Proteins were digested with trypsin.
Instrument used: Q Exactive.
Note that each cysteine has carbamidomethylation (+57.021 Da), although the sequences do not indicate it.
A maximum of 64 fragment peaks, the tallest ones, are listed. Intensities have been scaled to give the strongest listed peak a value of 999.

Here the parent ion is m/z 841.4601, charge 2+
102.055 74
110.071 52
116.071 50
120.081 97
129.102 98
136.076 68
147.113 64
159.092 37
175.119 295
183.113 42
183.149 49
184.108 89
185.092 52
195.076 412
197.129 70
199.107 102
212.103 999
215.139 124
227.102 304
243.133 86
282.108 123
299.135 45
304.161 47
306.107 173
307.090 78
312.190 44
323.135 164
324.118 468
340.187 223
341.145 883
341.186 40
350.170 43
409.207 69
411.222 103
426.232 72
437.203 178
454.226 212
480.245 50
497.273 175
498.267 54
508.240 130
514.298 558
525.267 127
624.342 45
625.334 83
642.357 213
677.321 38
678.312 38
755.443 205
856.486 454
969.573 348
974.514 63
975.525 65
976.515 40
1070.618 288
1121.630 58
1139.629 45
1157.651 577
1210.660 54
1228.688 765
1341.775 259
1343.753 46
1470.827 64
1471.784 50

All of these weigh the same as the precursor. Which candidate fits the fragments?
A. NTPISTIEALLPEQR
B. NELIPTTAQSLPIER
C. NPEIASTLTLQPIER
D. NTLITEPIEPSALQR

Answer: C

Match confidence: firm, 99%
Ion assignments: 175.119 y1 +R, 304.161 y2 +E, 514.298 y4 +PI, 642.357 y5 +Q, 755.443 y6 +L, 856.486 y7 +T, 969.573 y8 +L, 1070.618 y9 +T, 1157.651 y10 +S, 1228.688 y11 +A, 1341.775 y12 +I, 1470.827 y13 +E, 212.103 b2 +NP, 341.145 b3 +E, 454.226 b4 +I, 525.267 b5 +A, 497.273 y4-NH3, 624.342 y5-H2O, 625.334 y5-NH3, 195.076 b2-NH3, 323.135 b3-H2O, 324.118 b3-NH3, 437.203 b4-NH3, 508.240 b5-NH3, 184.108 a2, 426.232 a4, 197.129 TL-H2O internal, 199.107 PE-CO internal, 215.139 TL internal, 227.102 PE internal, 243.133 EI internal, 340.187 PEI internal, 411.222 PEIA internal, 102.055 imm. E